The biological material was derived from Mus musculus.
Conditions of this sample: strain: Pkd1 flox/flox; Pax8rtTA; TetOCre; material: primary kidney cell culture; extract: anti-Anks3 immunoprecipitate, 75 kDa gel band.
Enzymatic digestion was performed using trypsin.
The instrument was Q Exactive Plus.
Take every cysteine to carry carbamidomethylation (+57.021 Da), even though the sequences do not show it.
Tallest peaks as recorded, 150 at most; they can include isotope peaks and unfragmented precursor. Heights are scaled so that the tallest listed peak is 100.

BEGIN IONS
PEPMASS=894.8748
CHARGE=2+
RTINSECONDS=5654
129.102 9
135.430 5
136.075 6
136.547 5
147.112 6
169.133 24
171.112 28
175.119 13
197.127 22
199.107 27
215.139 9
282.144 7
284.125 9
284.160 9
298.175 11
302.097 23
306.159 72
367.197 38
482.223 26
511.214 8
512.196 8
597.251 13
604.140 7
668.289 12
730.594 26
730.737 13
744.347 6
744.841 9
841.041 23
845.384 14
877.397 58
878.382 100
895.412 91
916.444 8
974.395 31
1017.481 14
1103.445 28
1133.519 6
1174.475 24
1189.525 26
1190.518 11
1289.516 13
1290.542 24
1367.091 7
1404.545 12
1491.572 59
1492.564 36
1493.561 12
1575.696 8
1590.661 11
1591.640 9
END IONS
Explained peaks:
- int(PV-CO), 169.133
- a2, 171.112
- y1, 175.119
- int(PV), 197.127
- b2, 199.107
- int(PVS), 284.160
- b3, 298.175
- int(DDA), 302.097
- y2, 306.159
- b4-H2O, 367.197
- b5-H2O, 482.223
- b6-H2O, 597.251
- b7-H2O, 668.289
- y8, 974.395
- y9, 1103.445
- y10, 1174.475
- y11, 1289.516
- y12, 1404.545
- y13, 1491.572
- y13 M+1, 1492.564
- y13 M+2, 1493.561
- y14, 1590.661
Likeliest peptide: TPVSDDAESTSMFDMR
Confidence: secure, 99%
Molecular formula: C72H113N19O30S2
Monoisotopic mass: 1787.7342 Da
Explained intensity: 50%
Precursor neutral mass: 1787.735 Da
Order not shown by the fragments: T1-P2, S9-D14